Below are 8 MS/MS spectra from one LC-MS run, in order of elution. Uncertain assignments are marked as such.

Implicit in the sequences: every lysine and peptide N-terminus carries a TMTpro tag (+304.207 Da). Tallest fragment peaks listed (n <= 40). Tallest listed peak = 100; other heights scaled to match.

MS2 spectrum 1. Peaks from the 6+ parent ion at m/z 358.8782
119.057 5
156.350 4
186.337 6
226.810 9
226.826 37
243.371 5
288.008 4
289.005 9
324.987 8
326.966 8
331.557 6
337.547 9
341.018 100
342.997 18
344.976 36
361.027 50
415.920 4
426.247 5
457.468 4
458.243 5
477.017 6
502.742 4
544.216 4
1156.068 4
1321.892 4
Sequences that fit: no confident match

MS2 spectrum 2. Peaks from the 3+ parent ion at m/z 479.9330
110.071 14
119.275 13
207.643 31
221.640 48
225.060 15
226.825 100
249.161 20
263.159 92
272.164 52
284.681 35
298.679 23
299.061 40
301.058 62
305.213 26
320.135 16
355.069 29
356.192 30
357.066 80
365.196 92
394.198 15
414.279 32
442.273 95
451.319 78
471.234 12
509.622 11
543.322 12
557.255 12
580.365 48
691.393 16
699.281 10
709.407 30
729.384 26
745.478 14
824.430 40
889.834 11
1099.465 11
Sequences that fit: not identified

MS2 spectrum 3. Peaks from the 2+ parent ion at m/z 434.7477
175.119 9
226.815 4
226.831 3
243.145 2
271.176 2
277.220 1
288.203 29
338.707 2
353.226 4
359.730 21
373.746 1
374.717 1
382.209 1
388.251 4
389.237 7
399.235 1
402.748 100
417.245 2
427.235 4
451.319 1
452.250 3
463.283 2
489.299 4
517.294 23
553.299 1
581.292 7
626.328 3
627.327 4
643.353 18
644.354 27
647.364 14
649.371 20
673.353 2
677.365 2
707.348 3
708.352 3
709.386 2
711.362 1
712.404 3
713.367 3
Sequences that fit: no reliable match

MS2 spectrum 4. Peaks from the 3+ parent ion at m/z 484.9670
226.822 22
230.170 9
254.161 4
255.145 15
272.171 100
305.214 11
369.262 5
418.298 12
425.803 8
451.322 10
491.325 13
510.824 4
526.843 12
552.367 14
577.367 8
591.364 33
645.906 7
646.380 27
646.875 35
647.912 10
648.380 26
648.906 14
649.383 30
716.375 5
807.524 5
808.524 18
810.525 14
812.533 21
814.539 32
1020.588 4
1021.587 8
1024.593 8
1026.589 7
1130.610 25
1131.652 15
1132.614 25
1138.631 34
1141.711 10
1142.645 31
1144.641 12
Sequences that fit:
#1 KIMAEPR	0.80
Peak assignments: 272.171 is y2 | 716.375 is y6 | 369.262 is b1^2 | 425.803 is b2^2 | 491.325 is b3^2 | 526.843 is b4^2 | 591.364 is b5^2 | 254.161 is y2-H2O | 255.145 is y2-NH3 | 305.214 is intact tag

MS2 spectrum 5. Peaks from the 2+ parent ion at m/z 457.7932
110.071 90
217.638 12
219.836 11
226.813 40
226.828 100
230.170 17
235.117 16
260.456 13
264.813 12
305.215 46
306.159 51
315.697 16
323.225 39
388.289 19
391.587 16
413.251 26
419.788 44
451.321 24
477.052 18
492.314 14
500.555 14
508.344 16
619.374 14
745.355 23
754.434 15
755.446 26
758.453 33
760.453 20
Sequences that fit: unknown

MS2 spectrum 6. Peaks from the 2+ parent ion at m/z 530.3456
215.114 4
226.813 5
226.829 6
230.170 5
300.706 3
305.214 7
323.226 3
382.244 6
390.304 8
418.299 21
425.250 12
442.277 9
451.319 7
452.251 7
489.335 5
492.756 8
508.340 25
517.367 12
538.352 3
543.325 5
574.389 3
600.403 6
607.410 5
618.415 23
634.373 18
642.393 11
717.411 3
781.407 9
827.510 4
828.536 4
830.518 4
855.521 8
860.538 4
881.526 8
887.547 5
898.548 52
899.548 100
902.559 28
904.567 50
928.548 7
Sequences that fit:
#1 IVTPLGR	0.65
Peak assignments: 442.277 is y4 | 543.325 is y5 | 642.393 is y6 | 418.299 is b1 | 517.367 is b2 | 618.415 is b3 | 215.114 is y2-NH3 | 425.250 is y4-NH3 | 600.403 is b3-H2O | 390.304 is a1 | 305.214 is intact tag

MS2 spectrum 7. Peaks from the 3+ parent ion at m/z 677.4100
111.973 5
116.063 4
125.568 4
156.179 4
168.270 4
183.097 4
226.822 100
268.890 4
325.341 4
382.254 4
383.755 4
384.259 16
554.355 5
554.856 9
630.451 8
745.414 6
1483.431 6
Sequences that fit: no reliable match

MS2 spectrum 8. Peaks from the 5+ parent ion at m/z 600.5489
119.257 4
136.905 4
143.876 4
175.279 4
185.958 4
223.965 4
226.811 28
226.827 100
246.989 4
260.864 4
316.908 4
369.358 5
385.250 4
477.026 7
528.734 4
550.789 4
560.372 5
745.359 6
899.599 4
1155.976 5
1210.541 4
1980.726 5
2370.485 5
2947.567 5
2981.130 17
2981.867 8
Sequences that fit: no confident match

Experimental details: The sample material stems from Bdellovibrio bacteriovorus HD100. Experimental condition: strain: HD100 and K-12 MG1655; material: cell pellet; genotype: wild type; medium: Ca/HEPES buffer. Digestion protease: trypsin. Instrument of acquisition: Orbitrap Fusion Lumos.